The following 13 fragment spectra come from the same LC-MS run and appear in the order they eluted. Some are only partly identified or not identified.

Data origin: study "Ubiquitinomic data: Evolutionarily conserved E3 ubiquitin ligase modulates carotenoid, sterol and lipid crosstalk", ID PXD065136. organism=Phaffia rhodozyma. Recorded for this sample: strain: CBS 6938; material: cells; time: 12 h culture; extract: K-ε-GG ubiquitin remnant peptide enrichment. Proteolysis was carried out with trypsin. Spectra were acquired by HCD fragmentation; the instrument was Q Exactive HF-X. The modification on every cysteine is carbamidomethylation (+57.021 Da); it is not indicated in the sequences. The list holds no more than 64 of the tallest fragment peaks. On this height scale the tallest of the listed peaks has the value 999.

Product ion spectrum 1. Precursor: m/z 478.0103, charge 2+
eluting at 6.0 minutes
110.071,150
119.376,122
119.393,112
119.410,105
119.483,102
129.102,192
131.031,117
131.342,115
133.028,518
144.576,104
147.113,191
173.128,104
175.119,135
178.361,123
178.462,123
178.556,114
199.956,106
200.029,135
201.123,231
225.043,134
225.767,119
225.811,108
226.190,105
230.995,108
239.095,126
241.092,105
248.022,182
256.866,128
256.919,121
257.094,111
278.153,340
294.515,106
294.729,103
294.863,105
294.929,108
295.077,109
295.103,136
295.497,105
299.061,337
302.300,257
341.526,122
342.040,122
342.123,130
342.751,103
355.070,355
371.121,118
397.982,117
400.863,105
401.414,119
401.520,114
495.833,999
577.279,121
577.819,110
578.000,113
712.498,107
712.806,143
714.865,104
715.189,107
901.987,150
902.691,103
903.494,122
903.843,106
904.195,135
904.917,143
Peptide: no peptide assigned

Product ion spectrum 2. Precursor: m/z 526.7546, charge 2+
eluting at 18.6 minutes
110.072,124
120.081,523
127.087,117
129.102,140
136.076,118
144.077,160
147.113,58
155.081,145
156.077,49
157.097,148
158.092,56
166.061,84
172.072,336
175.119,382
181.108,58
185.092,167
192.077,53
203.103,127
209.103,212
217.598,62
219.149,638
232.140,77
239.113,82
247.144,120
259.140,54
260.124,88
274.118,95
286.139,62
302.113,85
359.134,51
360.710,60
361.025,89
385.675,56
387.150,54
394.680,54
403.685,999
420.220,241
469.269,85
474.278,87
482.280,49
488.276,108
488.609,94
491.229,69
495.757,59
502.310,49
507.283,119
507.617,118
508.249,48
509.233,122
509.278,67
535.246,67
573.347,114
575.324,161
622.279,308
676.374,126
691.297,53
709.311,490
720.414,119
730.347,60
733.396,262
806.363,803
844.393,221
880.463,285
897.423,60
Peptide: FVPSSDTGSR
Conf.: 0.98
Peak identities:
403.685 y8 2+
806.363 y8
219.149 a2
120.081 immonium F
709.311 y7
175.119 y1
622.279 y6
420.220 y4
185.092 internal-PS
157.097 internal-PS-CO
247.144 b2
535.246 y5
158.092 y1-NH3
387.150 internal-PSSD
394.680 y8-H2O 2+
691.297 y7-H2O

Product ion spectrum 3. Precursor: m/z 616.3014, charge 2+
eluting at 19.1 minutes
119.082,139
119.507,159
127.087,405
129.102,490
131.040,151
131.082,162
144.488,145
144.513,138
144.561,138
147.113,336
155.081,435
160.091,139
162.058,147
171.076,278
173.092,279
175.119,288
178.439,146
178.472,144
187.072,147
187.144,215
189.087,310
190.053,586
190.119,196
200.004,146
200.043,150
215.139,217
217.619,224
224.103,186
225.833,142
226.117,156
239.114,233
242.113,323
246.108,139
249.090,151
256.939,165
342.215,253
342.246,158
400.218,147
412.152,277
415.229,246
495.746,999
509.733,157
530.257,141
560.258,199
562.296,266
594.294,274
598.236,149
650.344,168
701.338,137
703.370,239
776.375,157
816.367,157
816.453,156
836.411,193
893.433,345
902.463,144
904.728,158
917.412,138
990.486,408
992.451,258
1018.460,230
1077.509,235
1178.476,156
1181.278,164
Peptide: GPSPGGESVTSTR
Conf.: 0.85
Peak identities:
495.746 y10 2+
155.081 b2
990.486 y10
127.087 a2
893.433 y9
242.113 b3
175.119 y1
1077.509 y11
836.411 y8
224.103 b3-H2O
650.344 y6
530.257 y11-H2O 2+

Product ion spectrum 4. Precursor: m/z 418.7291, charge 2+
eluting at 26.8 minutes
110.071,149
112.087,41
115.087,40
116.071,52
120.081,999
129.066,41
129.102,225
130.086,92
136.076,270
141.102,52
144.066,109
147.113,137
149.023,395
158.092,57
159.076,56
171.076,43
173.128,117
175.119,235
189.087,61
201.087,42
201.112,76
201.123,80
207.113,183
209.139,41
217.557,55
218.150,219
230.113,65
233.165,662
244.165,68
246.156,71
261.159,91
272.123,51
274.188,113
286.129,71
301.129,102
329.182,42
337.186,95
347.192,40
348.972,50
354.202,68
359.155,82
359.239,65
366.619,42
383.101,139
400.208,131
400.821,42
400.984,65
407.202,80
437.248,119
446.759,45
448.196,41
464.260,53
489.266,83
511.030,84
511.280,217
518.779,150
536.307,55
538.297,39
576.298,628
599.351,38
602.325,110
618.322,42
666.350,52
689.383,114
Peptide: FLSAAEAK
Conf.: 0.90
Peak identities:
120.081 immonium F
233.165 a2
576.298 y6
129.102 y1-H2O
218.150 y2
147.113 y1
689.383 y7
130.086 y1-NH3
261.159 b2
489.266 y5
359.155 internal-SAAE
201.123 y2-NH3
230.113 internal-SAA
272.123 internal-AAE
329.182 y3-H2O
347.192 y3

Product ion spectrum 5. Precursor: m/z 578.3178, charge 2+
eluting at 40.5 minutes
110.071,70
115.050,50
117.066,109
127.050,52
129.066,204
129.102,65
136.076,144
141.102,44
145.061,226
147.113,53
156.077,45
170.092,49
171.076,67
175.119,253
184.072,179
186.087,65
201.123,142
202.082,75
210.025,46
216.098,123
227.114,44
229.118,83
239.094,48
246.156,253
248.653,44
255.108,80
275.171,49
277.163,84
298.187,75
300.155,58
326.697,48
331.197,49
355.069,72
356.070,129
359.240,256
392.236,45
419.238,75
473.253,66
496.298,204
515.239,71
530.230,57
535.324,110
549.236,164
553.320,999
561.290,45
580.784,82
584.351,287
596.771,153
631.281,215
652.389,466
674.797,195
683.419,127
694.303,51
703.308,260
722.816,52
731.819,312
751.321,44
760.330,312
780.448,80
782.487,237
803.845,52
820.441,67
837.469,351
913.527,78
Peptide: unknown

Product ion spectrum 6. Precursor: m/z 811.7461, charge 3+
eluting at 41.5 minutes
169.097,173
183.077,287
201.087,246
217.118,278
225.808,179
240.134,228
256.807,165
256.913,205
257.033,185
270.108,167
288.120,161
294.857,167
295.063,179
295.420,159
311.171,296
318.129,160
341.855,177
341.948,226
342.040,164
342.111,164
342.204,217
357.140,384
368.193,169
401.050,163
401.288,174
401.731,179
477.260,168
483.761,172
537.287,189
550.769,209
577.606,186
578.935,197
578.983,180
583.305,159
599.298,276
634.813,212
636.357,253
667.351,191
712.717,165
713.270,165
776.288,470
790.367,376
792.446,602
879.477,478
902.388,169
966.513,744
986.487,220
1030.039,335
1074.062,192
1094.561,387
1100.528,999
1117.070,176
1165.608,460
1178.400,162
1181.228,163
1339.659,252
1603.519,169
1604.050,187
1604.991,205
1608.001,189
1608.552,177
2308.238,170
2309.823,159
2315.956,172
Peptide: not identified

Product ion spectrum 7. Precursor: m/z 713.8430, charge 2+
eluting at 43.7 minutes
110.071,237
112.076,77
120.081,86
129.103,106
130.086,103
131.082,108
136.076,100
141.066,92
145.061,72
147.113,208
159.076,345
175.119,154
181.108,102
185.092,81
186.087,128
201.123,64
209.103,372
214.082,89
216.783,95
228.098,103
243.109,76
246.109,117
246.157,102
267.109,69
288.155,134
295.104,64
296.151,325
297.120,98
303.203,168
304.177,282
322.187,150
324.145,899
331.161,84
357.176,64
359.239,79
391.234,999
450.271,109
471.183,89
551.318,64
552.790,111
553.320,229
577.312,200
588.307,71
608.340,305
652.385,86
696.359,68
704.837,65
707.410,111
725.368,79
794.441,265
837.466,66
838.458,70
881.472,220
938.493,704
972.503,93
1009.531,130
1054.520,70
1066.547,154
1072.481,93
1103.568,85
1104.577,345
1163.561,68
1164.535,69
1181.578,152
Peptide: unidentified

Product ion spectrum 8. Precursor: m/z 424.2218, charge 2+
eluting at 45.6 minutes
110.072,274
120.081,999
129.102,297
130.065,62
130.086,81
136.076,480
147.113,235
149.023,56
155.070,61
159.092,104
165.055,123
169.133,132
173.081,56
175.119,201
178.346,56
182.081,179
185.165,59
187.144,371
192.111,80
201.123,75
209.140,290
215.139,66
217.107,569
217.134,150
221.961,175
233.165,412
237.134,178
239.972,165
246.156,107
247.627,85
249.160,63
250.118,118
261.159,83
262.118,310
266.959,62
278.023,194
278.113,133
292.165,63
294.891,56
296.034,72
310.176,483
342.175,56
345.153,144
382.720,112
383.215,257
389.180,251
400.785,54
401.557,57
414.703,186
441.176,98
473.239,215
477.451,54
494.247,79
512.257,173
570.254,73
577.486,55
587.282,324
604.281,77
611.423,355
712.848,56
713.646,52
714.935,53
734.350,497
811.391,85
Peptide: unknown

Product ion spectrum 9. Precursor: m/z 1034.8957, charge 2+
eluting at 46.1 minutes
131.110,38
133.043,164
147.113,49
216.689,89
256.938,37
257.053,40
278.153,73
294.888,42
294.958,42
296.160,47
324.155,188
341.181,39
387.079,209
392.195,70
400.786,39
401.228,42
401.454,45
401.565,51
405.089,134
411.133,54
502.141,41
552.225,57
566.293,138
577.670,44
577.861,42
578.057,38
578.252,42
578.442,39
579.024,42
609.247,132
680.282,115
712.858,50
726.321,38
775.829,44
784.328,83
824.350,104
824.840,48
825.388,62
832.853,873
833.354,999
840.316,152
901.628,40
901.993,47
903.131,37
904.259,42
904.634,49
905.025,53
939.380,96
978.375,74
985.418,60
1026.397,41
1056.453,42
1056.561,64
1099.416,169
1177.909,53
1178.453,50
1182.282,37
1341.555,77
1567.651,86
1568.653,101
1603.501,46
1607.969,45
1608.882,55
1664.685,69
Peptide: none found

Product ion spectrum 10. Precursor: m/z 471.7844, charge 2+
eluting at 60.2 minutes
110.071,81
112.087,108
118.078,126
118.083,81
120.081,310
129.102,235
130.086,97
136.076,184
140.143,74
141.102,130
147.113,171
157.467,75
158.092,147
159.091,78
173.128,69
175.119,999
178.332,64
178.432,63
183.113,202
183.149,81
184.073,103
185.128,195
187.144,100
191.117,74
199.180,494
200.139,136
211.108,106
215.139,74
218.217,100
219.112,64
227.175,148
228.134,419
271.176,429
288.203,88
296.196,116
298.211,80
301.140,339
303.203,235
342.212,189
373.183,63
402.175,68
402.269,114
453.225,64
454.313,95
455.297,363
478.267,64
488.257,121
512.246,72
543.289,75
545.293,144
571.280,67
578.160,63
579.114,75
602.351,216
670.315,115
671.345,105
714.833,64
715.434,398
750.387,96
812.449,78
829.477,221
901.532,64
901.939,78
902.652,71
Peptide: LNLEAVGVK
Conf.: 0.95
Peak identities:
228.134 b2
715.434 y7
303.203 y3
129.102 y1-H2O
829.477 y8
602.351 y6
147.113 y1
200.139 a2
402.269 y4
211.108 b2-NH3
130.086 y1-NH3
812.449 y8-NH3

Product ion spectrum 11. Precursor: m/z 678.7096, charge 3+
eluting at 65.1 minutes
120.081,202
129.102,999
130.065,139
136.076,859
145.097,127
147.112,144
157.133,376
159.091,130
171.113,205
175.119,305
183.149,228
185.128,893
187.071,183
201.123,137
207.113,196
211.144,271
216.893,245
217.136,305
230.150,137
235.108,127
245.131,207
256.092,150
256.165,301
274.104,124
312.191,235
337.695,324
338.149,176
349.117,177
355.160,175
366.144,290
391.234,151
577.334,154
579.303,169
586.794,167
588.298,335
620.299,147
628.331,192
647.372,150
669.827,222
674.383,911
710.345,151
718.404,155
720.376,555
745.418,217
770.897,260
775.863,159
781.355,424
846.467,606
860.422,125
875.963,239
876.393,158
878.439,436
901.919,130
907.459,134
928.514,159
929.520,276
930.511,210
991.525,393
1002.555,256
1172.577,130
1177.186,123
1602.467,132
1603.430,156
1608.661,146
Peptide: LAVPITPVAPAKPGSMNAGSR
Conf.: 0.90
Peak identities:
185.128 b2
720.376 y15 2+
157.133 a2
175.119 y1
770.897 y16 2+
875.963 y18 2+
930.511 b20 2+
586.794 y12 2+
876.393 y9
1172.577 y12

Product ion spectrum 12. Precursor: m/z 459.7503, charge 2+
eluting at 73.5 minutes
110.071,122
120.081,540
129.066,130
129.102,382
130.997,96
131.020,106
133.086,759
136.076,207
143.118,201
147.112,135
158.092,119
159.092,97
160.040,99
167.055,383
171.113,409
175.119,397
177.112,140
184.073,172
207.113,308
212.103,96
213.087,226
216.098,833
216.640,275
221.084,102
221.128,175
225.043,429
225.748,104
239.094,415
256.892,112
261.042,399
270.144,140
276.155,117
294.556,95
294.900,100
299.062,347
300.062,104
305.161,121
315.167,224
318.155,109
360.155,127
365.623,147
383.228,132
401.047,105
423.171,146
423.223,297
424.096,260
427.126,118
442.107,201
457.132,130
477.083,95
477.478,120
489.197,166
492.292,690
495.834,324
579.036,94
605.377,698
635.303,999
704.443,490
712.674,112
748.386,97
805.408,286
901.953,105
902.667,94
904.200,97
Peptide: LGLPDFEK
Conf.: 0.90
Peak identities:
635.303 y5
120.081 immonium F
171.113 b2
129.102 y1-H2O
423.223 y3
805.408 y7
143.118 a2
489.197 internal-PDFE
147.112 y1
360.155 internal-PDF
276.155 y2
318.155 y5 2+
748.386 y6

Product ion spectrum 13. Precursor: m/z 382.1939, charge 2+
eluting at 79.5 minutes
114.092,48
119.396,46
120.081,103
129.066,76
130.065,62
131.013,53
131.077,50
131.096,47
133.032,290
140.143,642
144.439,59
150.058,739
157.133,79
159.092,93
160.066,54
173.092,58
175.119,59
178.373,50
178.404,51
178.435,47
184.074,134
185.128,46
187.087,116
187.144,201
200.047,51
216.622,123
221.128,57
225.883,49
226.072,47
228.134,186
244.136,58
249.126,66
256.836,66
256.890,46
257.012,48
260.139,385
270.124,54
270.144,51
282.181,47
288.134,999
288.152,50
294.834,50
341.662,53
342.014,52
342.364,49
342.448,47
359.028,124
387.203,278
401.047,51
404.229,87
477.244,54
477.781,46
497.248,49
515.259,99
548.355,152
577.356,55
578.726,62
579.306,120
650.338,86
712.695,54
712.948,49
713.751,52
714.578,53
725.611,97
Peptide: no reliable match